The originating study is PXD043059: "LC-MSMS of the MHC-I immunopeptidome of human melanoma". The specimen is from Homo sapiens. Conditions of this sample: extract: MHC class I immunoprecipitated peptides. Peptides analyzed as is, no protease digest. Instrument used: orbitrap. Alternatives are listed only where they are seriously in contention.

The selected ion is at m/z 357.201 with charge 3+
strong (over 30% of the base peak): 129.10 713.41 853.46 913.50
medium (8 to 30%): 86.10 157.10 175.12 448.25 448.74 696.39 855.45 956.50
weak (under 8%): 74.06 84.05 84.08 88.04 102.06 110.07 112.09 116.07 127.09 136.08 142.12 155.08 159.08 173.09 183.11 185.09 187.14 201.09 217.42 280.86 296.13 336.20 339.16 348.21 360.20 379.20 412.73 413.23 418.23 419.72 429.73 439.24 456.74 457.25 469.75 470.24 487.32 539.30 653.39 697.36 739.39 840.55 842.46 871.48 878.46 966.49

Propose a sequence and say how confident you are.
#1 LTQRNPNAR 99%

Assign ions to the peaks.
- 74.06: Imm-T
- 84.05: Imm-Q-NH3
- 86.10: Imm-L/I
- 112.09: Imm-R-NH3
- 175.12: y1
- 187.14: a2
- 360.20: y3
- 412.73: b7++
- 419.72: y7-NH3++
- 439.24: b8-H2O++
- 448.25: b8++
- 457.25: y4
- 469.75: y8-H2O++
- 470.24: y8-NH3++
- 855.45: y7
- 878.46: b8-NH3
- 956.50: y8

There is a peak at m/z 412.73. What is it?
m/z 412.73 corresponds to b7++, i.e. the first 7 residues (LTQRNPN), charge 2+.

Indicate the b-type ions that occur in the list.
b7 and b8.